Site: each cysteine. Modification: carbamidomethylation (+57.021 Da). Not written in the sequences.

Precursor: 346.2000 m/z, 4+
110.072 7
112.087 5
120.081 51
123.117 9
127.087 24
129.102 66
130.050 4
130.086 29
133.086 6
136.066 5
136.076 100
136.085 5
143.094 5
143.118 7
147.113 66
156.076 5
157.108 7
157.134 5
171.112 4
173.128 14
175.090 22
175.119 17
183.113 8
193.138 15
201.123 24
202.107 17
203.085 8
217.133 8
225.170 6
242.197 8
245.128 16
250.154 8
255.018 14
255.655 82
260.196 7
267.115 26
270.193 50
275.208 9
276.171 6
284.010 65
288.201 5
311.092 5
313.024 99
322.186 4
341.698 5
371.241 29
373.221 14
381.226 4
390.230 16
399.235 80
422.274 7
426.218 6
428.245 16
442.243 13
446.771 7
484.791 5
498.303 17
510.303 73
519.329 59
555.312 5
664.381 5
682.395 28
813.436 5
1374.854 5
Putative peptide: RLEVAMYPFKK
Match probability: 90%
Precursor error: +8.7 ppm
Matched intensity: 54%
Backbone bonds with an ion: 9 of 10
From protein: Selenoprotein N (SELENON, Q9NZV5)
Position in protein: 417-427
Order taken from the database: R1-L2
Marked peaks:
112.087,imm R-NH3
120.081,imm F
127.087,b2-NH3(2+)
129.102,y1-H2O
130.086,y1-NH3
136.076,imm Y
143.118,internal-VA-CO
147.113,y1
171.112,internal-VA
175.090,internal-AM-CO
203.085,internal-AM
217.133,internal-PF-CO
242.197,a2
245.128,internal-PF
270.193,b2
275.208,y2
276.171,b5-H2O(2+)
341.698,y5(2+)
371.241,a3
373.221,internal-PFK
381.226,b3-H2O
399.235,b3
422.274,y3
498.303,b4
519.329,y4
682.395,y5
813.436,y6

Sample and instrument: The origin of the sample is Homo sapiens. The enzyme used for digestion was trypsin. Precursors were fragmented using HCD.